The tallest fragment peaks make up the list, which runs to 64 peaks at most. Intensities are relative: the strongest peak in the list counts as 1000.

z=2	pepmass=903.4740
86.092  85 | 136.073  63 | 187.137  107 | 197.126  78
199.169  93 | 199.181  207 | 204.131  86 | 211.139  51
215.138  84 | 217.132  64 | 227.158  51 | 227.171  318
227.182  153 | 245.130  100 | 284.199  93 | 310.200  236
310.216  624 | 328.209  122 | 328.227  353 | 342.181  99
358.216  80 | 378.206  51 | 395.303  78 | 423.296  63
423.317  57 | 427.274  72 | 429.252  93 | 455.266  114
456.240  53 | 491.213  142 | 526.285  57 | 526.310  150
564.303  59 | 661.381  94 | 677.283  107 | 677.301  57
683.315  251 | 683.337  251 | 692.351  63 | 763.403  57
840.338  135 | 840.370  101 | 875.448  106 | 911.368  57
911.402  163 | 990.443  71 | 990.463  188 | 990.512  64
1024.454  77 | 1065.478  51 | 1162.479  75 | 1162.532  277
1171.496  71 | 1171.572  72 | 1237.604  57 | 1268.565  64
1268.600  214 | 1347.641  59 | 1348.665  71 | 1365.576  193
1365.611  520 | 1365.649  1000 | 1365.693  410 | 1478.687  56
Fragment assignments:
204.131 y2+
491.213 y5+
677.283 y7+
840.338 y8+
911.368 y9+
1024.454 y10+
1268.565 y12+
1365.649 y13+
683.315 y13++
1478.687 y14+
227.171 b2+
328.227 b3+
1347.641 y13-H2O+
310.216 b3-H2O+
423.296 b4-H2O+
199.181 a2+
342.181 internal-PPF
455.266 internal-IPPF
136.073 imm Y
Interpretation: IITIPPFLAYGEDGDGK
How sure: near certain, 99%
Modifications: none
Theoretical neutral mass: 1804.9247 Da
Precursor mass error: +4.8 ppm
Bond coverage: 10 of 16
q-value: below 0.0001
From protein: Peptidyl-prolyl cis-trans isomerase FKBP9 (FKBP9, O95302)
Position in protein: 220-236
Organism: Homo sapiens
Precursor neutral mass: 1804.933 Da
Order taken from the database: P6-F7, G11-E12, D13-D15, G16-K17

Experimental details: Sample: Homo sapiens. The digestion used trypsin. Spectra were acquired on TripleTOF 5600.